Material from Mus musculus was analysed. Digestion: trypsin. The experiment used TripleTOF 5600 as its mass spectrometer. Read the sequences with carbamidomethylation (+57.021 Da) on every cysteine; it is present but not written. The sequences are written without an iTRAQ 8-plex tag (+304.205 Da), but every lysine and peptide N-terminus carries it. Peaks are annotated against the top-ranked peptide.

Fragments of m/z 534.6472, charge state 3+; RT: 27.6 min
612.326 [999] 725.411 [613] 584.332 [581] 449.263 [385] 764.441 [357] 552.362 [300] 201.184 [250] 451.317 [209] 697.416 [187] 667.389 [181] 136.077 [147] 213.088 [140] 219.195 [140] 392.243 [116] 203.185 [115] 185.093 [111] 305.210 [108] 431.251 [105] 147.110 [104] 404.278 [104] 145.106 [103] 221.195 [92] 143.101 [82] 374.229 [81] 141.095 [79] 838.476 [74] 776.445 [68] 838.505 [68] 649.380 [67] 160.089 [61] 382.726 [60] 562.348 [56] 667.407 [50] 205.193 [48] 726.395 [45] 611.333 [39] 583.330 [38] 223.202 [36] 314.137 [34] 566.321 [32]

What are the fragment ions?
451.317 [y(1)] | 552.362 [y(2)] | 667.389 [y(3)] | 764.441 [y(4)] | 382.726 [y(4)++] | 392.243 [b(1)] | 449.263 [b(2)] | 612.326 [b(3)] | 725.411 [b(4)] | 649.380 [y(3)-H2O] | 431.251 [b(2)-H2O] | 584.332 [a(3)] | 697.416 [a(4)] | 185.093 [int PD-CO] | 213.088 [int PD] | 136.077 [imm. Y] | 305.210 [whole tag]

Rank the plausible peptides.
{"SGYLLPDTK": 0.99}

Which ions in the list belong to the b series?
b1, b2, b3 and b4.